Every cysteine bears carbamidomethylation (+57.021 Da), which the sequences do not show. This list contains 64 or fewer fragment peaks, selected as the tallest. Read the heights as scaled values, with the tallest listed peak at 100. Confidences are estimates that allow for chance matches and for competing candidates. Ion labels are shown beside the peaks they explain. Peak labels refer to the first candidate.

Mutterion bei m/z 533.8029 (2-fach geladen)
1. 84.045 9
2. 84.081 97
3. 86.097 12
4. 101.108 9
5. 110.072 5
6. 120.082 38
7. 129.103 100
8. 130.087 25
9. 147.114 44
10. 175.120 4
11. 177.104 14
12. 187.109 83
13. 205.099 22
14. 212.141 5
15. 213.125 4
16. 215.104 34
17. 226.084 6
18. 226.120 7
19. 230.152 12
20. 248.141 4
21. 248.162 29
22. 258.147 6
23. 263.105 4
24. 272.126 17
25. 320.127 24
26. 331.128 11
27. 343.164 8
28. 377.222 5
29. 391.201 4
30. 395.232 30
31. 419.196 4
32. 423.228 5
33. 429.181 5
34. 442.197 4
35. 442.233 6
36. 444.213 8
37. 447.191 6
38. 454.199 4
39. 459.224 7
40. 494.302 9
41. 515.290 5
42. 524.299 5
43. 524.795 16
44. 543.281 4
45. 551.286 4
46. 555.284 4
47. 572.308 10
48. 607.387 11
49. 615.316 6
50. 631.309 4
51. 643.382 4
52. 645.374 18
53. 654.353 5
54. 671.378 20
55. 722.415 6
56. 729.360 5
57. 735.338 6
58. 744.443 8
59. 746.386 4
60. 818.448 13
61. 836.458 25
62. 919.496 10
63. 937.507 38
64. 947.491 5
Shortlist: none found
Precursor neutral mass: 1065.591 Da

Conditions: Sample organism: Borreliella burgdorferi. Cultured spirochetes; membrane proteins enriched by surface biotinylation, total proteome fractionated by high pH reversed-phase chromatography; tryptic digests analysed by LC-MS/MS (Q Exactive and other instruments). Experimental condition: run type: fraction series; strain: B31-5A4; extract: total proteome, high pH reversed-phase fractionation; fraction: fraction 4.